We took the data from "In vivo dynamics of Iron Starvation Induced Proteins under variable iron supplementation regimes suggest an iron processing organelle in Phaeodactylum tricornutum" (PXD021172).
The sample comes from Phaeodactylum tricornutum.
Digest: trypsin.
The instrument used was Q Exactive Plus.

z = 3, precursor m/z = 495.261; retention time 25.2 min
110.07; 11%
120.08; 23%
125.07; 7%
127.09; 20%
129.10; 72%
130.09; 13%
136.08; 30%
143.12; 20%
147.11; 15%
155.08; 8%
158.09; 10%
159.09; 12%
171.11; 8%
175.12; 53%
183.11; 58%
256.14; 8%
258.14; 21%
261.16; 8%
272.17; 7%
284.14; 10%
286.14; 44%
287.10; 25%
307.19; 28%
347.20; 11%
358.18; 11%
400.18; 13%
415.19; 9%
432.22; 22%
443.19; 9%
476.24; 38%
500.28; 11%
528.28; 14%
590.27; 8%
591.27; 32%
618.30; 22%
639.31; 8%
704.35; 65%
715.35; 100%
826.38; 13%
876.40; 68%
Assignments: y1 175.12, y3 432.22, y4 618.30, y5 715.35, y5 2+ 358.18, b1 171.11, b4 528.28, y1-NH3 158.09, y3-NH3 415.19, y6-NH3 826.38, a1 143.12, a4 500.28, imm(W) 159.09
Best candidate: (cam)-IKNDIQPWQER, more likely than not; else IKND(cam)IQPWQER, less likely